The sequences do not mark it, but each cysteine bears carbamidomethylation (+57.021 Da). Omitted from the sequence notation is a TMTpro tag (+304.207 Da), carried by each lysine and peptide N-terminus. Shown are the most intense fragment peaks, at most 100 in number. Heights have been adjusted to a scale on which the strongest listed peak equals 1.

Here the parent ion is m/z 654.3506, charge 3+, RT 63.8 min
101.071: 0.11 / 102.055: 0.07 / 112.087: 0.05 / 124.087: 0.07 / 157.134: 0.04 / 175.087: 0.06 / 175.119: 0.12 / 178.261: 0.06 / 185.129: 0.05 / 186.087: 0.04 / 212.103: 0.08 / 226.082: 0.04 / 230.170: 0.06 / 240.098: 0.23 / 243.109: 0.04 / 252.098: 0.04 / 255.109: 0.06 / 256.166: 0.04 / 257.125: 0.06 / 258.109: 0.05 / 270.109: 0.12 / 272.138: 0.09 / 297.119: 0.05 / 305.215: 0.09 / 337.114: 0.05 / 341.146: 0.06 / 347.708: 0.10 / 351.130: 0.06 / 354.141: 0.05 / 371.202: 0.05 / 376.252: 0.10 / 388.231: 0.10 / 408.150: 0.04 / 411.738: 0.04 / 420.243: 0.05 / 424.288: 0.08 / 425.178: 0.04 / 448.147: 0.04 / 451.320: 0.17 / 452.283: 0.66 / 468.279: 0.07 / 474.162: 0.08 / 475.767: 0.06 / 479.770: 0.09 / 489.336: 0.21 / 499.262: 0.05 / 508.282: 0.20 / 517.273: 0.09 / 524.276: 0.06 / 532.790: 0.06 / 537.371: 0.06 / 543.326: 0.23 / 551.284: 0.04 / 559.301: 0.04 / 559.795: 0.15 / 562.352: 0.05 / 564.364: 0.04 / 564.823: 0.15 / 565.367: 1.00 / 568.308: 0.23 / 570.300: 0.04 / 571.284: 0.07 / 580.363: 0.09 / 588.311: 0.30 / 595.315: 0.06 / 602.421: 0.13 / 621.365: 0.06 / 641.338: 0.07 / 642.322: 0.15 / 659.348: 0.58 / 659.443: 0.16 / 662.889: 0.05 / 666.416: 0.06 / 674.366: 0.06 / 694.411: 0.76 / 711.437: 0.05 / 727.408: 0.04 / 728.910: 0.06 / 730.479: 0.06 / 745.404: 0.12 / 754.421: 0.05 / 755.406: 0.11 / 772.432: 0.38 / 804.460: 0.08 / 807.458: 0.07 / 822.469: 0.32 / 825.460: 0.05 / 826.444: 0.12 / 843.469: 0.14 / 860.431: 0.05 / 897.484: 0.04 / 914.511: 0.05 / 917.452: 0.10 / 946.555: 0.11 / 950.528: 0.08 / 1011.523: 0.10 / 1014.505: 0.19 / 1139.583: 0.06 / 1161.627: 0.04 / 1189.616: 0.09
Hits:
#1 FLEQQN(-17.03)AALAAEVNR | 0.90
Mods: ammonia loss on N6
Formula: C80[13C]7H138N22[15N]2O27
Precursor error: -2.0 ppm
Bond coverage: 13 of 14
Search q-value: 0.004
Source protein: Desmin (Des, P31001)
Location: 127-141
Fragment ions:
ion	m/z
imm Q	101.071
imm E	102.055
imm R-NH3	112.087
int. AL-CO	157.134
y1	175.119
int. AL	185.129
int. QN(-17.03)	226.082
int. N(-17.03)AA	240.098
int. AAL	256.166
int. QQ	257.125
int. EQ	258.109
y2-NH3	272.138
int. QN(-17.03)A	297.119
whole tag	305.215
int. QQN(-17.03)	354.141
y3-NH3	371.202
y3	388.231
a1	424.288
int. QQN(-17.03)A	425.178
b1	452.283
y4-H2O	499.262
y4	517.273
a2	537.371
b2	565.367
y11++	570.300
y5-NH3	571.284
y5	588.311
y6-H2O	641.338
y6-NH3	642.322
y6	659.348
a3	666.416
b3	694.411
y7-H2O	754.421
y7-NH3	755.406
y7	772.432
b4-H2O	804.460
b4	822.469
y8-H2O	825.460
y8-NH3	826.444
y8	843.469
y9-NH3	897.484
y9	914.511
b5	950.528
y10	1011.523
y11	1139.583
a8	1161.627
b8	1189.616

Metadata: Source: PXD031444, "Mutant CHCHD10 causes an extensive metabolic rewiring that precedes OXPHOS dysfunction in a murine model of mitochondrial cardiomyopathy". Sample species: Mus musculus. Proteins were proteolysed with trypsin. Instrument: Orbitrap Fusion Lumos (fragmentation by HCD).